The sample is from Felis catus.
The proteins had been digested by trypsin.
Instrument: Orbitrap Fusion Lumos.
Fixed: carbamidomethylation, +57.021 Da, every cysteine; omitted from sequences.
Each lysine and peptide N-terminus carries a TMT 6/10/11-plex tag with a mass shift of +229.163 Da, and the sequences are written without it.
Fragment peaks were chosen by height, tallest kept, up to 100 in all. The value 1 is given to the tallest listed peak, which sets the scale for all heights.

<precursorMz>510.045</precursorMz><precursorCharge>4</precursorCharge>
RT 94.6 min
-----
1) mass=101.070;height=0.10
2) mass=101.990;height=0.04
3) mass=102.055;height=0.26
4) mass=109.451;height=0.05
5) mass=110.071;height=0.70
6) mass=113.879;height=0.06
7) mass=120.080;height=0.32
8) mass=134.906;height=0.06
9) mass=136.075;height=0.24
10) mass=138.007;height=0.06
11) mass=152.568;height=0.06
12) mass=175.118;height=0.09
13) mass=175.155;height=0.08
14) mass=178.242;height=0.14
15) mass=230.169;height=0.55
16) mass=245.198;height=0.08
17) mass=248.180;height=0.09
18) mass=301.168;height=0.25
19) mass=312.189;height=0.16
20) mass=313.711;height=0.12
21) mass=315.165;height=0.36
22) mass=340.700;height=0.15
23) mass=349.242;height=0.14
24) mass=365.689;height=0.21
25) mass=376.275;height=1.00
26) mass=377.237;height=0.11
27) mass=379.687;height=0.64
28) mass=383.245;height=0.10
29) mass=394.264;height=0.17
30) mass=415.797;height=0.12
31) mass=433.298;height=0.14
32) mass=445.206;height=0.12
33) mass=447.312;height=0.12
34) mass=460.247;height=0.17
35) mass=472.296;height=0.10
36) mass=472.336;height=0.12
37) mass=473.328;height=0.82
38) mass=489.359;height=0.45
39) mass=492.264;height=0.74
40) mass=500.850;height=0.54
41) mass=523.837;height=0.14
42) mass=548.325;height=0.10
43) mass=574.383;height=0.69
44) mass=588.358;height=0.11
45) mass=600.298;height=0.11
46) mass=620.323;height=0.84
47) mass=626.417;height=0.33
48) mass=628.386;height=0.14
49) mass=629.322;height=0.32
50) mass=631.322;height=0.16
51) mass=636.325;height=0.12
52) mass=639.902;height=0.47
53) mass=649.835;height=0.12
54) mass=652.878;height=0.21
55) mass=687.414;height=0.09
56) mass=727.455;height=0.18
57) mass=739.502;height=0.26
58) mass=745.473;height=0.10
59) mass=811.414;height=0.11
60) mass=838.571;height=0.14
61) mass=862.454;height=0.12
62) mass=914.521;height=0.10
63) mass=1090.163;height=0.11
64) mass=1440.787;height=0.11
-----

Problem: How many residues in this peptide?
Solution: 13 residues.

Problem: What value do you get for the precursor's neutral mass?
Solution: 2036.151 Da, where the mass equals 4 times (m/z − 1.00728).

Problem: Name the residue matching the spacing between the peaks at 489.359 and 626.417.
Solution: Subtraction gives 137.058, which matches the residue mass of histidine (H) (137.059).

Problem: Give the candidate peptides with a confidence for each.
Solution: FQDIEEAHVIHIK (prob. 95%)

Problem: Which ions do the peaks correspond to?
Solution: 101.070 -> immonium Q; 102.055 -> immonium E; 110.071 -> immonium H; 120.080 -> immonium F; 230.169 -> intact tag; 313.711 -> y3++; 349.242 -> a1; 376.275 -> y1; 377.237 -> b1; 472.336 -> y2-NH3; 489.359 -> y2; 523.837 -> y7++; 588.358 -> y8++; 600.298 -> b8++; 620.323 -> b3; 626.417 -> y3; 649.835 -> b9++; 652.878 -> y9++; 739.502 -> y4; 838.571 -> y5; 862.454 -> b5